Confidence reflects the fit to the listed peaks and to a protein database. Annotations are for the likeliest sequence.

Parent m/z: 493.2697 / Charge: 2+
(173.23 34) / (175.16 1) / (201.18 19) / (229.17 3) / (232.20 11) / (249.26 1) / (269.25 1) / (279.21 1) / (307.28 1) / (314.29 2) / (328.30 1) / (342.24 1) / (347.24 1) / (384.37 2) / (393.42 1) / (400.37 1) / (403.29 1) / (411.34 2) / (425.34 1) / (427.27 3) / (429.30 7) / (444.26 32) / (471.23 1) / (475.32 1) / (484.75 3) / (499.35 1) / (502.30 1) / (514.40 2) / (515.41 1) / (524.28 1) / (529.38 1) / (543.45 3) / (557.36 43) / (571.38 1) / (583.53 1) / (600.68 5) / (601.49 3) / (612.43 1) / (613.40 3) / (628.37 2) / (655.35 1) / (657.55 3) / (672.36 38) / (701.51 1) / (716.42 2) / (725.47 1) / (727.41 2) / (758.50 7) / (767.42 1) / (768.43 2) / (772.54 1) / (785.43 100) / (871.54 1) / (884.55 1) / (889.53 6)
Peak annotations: y(2)+ (232.20); y(4)+ (444.26); y(5)+ (557.36); y(6)+ (672.36); y(7)+ (785.43); b(2)+ (201.18); b(3)+ (314.29); b(4)+ (429.30); y(4)-NH3+ (427.27); y(7)-NH3+ (768.43); b(4)-H2O+ (411.34); a(2)+ (173.23)
Sequences that fit:
1. TVLDIPDGR, firm
Modified residues: none; Molecular formula: C42H72N12O15; Calculated monoisotopic mass: 984.5240 Da; Precursor mass error: +0.8 ppm; Explained intensity: 79%; Bonds covered: 5 of 8; Residues the ladder does not order: T1-V2, P6-D7, G8-R9

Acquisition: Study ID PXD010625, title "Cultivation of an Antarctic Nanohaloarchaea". The sample: run type: fraction series; organism: Candidatus Nanohaloarchaeum antarcticus with Halorubrum lacusprofundi (enrichment co-culture); material: cells (whole cell protein extract); extract: SDS-PAGE gel slice, in-gel trypsin digest; fraction: gel slice below 52 kDa. The digest was prepared with trypsin. The mass spectrometer was Orbitrap Fusion Lumos. Fragment m/z values are accurate only to about 0.5.